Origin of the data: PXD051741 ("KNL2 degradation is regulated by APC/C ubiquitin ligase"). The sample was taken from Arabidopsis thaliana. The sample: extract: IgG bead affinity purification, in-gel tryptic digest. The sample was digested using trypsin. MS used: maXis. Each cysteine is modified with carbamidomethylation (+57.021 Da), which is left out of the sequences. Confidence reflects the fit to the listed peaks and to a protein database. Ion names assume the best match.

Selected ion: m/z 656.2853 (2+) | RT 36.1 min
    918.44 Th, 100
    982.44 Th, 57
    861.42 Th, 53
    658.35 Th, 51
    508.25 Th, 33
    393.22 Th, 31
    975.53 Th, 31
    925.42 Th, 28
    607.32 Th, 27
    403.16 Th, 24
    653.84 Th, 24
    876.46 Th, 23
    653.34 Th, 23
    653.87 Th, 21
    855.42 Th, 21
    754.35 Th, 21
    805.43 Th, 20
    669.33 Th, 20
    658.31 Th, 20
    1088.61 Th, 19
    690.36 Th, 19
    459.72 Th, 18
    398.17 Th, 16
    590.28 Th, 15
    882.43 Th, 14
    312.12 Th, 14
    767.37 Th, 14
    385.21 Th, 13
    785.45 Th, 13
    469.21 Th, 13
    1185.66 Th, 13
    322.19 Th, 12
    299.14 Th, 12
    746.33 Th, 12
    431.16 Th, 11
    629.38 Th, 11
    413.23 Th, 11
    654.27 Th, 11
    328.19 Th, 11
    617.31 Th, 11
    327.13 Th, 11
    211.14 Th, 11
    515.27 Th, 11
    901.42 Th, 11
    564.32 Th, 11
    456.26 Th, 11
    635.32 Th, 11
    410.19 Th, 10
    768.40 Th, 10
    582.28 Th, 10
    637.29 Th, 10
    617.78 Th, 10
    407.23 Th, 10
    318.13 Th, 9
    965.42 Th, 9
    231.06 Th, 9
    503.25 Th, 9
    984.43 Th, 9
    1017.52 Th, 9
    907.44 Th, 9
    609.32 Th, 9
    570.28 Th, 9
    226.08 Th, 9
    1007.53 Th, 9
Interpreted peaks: y(2) +FR 322.19, y(3) +A 393.22, y(4) +D 508.25, y(5) +V 607.32, y(6) +M(ox) 754.35, y(8) +GN 925.42, y(9) +G 982.44, b(2) +DD 231.06, y(6)-CH4SO 690.36, y(8)-CH4SO 861.42, y(9)-CH4SO 918.44, y(9)-NH3 965.42, y(10)-CH4SO 1017.52, b(3)-H2O 312.12
Candidate sequences:
- DDVGGNM(ox)VDAFR (0.99)
Elemental formula: C53H82N16O21S | Error: -0.1 ppm | Organism: Arabidopsis thaliana | Observed mass: 1310.556 Da